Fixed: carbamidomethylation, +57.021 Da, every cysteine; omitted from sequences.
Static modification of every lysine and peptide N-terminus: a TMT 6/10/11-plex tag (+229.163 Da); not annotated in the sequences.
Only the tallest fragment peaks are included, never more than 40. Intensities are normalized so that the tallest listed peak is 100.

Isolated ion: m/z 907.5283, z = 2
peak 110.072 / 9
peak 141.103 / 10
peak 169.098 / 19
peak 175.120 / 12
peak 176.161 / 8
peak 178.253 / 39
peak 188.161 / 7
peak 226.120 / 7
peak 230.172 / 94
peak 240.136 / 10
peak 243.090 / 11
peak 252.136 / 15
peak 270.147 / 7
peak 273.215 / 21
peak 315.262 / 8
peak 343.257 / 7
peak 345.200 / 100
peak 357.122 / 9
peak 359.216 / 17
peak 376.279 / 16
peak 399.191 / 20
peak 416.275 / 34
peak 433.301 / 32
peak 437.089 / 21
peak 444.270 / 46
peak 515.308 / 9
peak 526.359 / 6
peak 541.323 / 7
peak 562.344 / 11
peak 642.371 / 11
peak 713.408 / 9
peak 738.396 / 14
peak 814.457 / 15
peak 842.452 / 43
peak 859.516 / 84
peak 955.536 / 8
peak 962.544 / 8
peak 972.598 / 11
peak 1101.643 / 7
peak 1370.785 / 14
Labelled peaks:
376.279 y1
433.301 y2
562.344 y3
859.516 y6
972.598 y7
1101.643 y8
1370.785 y11
345.200 b1
444.270 b2
541.323 b3
642.371 b4
713.408 b5
842.452 b6
955.536 b7
416.275 a2
814.457 a6
252.136 int(PTA-H2O)
270.147 int(PTA)
399.191 int(PTAE)
230.172 intact tag
Ranked matches:
- DVPTAEIPSLQ[Deamidated]GK (near certain)
PTMs: deamidation on Q11 | Chemical formula: C75[13C]8H138N16[15N]2O26 | Error: +10.0 ppm | Cleavages seen: 10 of 12 | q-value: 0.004 | From protein: Extracellular solute-binding protein family 5 (Dhaf_3016, B8FZX8) | Protein positions: 270-282 | Organism: Desulfitobacterium hafniense | Precursor neutral mass: 1813.042 Da | Residues whose order the peaks leave open: P8-L10

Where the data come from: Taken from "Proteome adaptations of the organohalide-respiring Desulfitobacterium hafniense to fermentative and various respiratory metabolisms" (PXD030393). Biological source: Desulfitobacterium hafniense DCB-2. Conditions of this sample: strain: DCB-2; material: cells; extract: OFF-Gel peptide fraction; fraction: 01. The digest was prepared with trypsin. MS instrument: Orbitrap Fusion Lumos | fragmentation: HCD.